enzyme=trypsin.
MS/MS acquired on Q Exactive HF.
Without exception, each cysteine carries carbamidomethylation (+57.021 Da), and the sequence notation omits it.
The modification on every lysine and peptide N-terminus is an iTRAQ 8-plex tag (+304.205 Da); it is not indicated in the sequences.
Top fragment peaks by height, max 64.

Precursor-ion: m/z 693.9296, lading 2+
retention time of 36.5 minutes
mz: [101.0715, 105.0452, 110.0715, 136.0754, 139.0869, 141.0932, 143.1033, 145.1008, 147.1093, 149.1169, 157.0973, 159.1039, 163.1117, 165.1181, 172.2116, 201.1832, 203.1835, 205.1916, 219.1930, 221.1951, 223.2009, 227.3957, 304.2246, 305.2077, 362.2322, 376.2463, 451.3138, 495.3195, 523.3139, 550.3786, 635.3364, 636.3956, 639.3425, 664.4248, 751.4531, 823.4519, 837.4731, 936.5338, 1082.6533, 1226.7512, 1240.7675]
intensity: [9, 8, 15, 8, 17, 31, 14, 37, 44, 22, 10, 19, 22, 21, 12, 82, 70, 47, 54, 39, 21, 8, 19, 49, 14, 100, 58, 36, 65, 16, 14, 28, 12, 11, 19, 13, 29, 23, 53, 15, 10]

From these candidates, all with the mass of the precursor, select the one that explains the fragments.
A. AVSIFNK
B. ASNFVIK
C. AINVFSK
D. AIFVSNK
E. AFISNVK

E
b and y ions matched to peaks: 3 for A, 4 for B, 3 for C, 5 for D and 9 for E.

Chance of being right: 99%
Peak labels: 451.31 is y1; 550.38 is y2; 664.42 is y3; 751.45 is y4; 376.25 is b1; 523.31 is b2; 636.40 is b3; 837.47 is b5; 936.53 is b6; 495.32 is a2; 305.21 is intact tag